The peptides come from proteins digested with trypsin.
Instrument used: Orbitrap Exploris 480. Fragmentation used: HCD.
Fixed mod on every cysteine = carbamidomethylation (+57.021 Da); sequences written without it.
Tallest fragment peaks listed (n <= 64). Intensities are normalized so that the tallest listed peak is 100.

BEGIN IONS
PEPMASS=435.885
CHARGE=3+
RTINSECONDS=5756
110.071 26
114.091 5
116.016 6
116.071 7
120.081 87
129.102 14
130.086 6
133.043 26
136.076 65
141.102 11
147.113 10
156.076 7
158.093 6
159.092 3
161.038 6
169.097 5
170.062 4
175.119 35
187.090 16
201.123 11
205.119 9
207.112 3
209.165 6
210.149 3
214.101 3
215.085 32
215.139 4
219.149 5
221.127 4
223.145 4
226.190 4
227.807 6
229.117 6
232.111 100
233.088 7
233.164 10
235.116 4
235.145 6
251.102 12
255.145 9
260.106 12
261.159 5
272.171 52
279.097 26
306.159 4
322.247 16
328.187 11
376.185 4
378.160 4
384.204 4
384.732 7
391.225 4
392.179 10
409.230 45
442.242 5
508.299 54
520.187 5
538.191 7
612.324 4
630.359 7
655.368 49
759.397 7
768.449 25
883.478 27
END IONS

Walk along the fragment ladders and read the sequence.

Precursor m/z 435.885, charge 3+, neutral mass 1304.633 Da.

We read the y series from the C-terminus, starting from water plus a proton (19.018):
y1 175.119: +156.101 = R
y2 272.171: +97.052 = P
y3 409.230: +137.059 = H
y4 508.299: +99.069 = V
y5 655.368: +147.069 = F
y6 768.449: +113.081 = L/I
y7 883.478: +115.029 = D
Subtract the last y ion from the whole peptide (MH+): 422.16 = an unread stretch

b ladder, starting at 1.007 for a proton, read from the N-terminus:
b2 260.106: +259.099 = a gap that may be C(+57.02) + V, or M + Q (this step gives no order)
b4 538.191: +278.085 = a gap that may be D + Y, or M + M(+15.99) (this step gives no order)

Between the cleavages of b 260.106 and y 883.478, by the precursor mass: 163.06 = Y

From these steps alone: [gap 259.099]YDLFVHPR. Mass does not tell L from I, so L stands for either.

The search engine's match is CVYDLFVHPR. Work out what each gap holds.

C(+57.02)V weighs 259.099, for the gap of 259.099.
The whole peptide comes to 1304.634 Da, against 1304.633 measured.

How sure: near certain
Annotated peaks: y1 = 175.119, y2 = 272.171, y3 = 409.230, y3++ = 205.119, y4 = 508.299, y5 = 655.368, y5++ = 328.187, y6 = 768.449, y6++ = 384.732, y7 = 883.478, y7++ = 442.242, b2 = 260.106, b4 = 538.191, y1-NH3 = 158.093, y2-NH3 = 255.145, b4-H2O = 520.187, a1 = 133.043, a2 = 232.111, internal DL-CO = 201.123, internal DL = 229.117, internal LF-CO = 233.164, internal HP = 235.116, internal YD-CO = 251.102, internal LF = 261.159, internal YD = 279.097, internal DLF = 376.185, internal FVH = 384.204, internal YDL = 392.179, imm. H = 110.071, imm. F = 120.081, imm. Y = 136.076